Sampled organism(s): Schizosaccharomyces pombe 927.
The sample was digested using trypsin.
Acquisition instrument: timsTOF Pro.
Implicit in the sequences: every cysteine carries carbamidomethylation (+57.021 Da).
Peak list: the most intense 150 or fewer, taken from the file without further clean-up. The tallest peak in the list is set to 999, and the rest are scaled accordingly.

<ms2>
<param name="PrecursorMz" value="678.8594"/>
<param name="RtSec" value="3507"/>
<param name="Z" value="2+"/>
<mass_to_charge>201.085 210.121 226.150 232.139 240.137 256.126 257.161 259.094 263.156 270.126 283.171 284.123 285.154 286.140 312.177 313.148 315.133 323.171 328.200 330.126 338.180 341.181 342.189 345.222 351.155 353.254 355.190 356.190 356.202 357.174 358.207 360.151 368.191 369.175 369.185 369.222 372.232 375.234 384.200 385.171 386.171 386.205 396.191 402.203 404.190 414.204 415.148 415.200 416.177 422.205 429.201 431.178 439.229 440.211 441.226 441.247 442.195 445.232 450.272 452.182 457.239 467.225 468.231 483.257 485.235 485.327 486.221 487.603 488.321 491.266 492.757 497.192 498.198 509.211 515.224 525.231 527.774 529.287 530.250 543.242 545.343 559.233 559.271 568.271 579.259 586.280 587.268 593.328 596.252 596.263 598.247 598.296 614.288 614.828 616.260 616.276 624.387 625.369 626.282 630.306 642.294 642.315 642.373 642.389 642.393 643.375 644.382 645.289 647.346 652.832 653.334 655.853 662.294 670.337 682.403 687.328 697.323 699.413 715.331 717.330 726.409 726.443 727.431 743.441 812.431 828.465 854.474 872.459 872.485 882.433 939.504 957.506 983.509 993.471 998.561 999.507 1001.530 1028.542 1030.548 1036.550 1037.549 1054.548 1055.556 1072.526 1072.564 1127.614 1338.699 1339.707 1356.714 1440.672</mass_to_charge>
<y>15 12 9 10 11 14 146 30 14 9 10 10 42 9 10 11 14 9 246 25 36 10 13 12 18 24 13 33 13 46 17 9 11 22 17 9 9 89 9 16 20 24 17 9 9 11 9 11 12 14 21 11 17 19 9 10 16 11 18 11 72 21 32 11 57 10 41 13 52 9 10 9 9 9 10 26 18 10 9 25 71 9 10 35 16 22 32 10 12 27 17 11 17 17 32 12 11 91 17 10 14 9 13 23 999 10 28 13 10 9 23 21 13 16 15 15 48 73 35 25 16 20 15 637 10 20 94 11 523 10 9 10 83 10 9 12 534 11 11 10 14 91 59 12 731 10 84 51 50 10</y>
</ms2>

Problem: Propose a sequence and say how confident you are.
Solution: GAGVAEETPGLLSR
Match confidence: 99%

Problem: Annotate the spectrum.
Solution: y(3) (375.234), y(4) (488.321), y(5) (545.343), y(6) (642.393), y(7) (743.441), y(7)^2+ (372.232), y(8) (872.485), y(9) (1001.530), y(10) (1072.564), y(12)^2+ (614.828), b(4) (285.154), b(5) (356.190), b(6) (485.235), b(7) (614.288), b(8) (715.331), y(3)-NH3 (358.207), y(6)-H2O (624.387), y(6)-NH3 (625.369), y(7)-NH3 (726.409), y(8)-H2O (854.474), y(9)-H2O (983.509), y(9)-NH3^2+ (492.757), y(10)-H2O (1054.548), y(10)-H2O^2+ (527.774), b(5)-H2O (338.180), b(6)-H2O (467.225), b(7)-H2O (596.263), b(8)-H2O (697.323), a(4) (257.161), a(5) (328.200), a(6) (457.239), a(7) (586.280), a(8) (687.328), precursor-NH3^2+ (670.337), precursor (1356.714), int(AE) (201.085), int(EE) (259.094), int(GVAE) (357.174), int(ETPG) (385.171), int(VAEE) (429.201), int(AEET) (431.178), y(10)-H2O 13C (1055.556)

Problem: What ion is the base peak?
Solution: The ion y(6) accounts for m/z 642.393: the last 6 residues (PGLLSR), charge 1+.

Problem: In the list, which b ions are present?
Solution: b4, b5, b6, b7 and b8.

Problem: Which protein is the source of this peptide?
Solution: 5-aminolevulinate synthase, mitochondrial (hem1, O14092), residues 354 to 367.